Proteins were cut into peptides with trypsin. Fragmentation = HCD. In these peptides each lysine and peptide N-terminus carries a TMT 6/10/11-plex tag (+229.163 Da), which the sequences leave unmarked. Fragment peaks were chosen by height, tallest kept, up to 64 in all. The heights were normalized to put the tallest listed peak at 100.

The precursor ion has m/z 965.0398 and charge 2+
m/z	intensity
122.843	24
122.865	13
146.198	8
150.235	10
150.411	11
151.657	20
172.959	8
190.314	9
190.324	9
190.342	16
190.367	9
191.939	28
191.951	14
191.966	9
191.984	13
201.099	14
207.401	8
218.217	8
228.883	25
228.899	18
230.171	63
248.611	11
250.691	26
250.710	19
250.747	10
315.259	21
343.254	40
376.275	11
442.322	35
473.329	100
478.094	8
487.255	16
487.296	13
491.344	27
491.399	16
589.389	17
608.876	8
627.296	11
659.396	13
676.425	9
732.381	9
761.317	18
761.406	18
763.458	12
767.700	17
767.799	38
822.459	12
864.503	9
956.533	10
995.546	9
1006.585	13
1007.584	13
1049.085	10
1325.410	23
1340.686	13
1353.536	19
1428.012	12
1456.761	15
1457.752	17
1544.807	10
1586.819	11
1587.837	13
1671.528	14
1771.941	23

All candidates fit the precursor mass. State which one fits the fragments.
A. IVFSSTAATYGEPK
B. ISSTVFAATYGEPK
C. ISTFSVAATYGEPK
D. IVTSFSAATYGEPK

Answer A: IVFSSTAATYGEPK.

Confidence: 99%
Assignments: 376.275 (y(1)); 473.329 (y(2)); 659.396 (y(4)); 822.459 (y(5)); 1340.686 (y(11)); 1586.819 (y(13)); 343.254 (b(1)); 442.322 (b(2)); 589.389 (b(3)); 676.425 (b(4)); 763.458 (b(5)); 864.503 (b(6)); 1006.585 (b(8)); 1456.761 (b(12)); 315.259 (a(1)); 956.533 (p-NH3++); 230.171 (intact tag); 1007.584 (b(8) isotope); 1457.752 (b(12) isotope)